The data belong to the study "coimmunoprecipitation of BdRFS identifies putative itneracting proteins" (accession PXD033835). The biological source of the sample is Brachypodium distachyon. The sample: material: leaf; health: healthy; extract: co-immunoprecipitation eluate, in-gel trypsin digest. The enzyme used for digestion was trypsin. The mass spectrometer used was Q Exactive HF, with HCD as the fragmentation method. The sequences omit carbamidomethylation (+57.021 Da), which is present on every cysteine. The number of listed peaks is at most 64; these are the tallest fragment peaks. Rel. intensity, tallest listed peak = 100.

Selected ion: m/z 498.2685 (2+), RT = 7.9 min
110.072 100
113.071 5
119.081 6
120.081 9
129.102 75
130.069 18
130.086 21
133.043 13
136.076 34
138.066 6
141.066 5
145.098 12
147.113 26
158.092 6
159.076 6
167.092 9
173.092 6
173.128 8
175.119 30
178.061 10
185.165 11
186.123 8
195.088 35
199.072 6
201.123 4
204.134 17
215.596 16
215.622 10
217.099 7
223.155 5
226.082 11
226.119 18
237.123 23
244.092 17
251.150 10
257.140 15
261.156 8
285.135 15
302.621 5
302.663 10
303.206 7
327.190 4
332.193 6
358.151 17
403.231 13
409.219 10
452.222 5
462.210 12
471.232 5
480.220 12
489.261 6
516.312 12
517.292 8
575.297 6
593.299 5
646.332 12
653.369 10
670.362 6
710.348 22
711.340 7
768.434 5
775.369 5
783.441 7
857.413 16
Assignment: ENVHIAANK
Reliability: confident
Also possible: n/a
Modifications: none
Theoretical neutral mass: 994.5196 Da
Precursor mass error: +2.9 ppm
Matched intensity: 41%
Bond coverage: 7 of 8
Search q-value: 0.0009
Species: Brachypodium distachyon
Neutral mass: 994.522 Da
Specificity: one end was not made by the enzyme
Identified fragments:
- imm H, 110.072
- y1-H2O, 129.102
- y1-NH3, 130.086
- y1, 147.113
- b2-H2O, 226.082
- b2, 244.092
- y2, 261.156
- y6(2+), 327.190
- y3, 332.193
- y4, 403.231
- a4, 452.222
- b4-H2O, 462.210
- b4, 480.220
- precursor-H2O(2+), 489.261
- y5, 516.312
- b5-H2O, 575.297
- b5, 593.299
- b6-H2O, 646.332
- y6, 653.369